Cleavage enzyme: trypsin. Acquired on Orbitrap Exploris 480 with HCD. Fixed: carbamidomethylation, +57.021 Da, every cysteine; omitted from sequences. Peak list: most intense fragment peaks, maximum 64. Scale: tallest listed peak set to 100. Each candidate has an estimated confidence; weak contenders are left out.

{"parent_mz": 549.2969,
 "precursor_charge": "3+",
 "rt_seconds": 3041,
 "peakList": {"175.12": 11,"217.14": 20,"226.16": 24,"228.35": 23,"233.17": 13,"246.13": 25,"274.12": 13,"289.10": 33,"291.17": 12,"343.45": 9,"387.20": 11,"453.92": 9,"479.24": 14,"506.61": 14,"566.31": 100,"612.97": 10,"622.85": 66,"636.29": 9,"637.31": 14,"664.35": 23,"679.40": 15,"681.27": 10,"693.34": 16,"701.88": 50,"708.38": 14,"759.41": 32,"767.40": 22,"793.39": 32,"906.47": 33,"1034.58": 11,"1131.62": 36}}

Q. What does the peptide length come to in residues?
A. 14 residues in total.

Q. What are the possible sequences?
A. GACLLPKIETMREK (99%)

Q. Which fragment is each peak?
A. internal PK (226.16), internal CL-CO (246.13), internal CL (274.12), b3 (289.10), internal CLL (387.20), y12(3+) (506.61), y9(2+) (566.31), y10(2+) (622.85), y5 (664.35), y11(2+) (679.40), y12(2+) (759.41), y6 (793.39), y7 (906.47), y8 (1034.58), y9 (1131.62)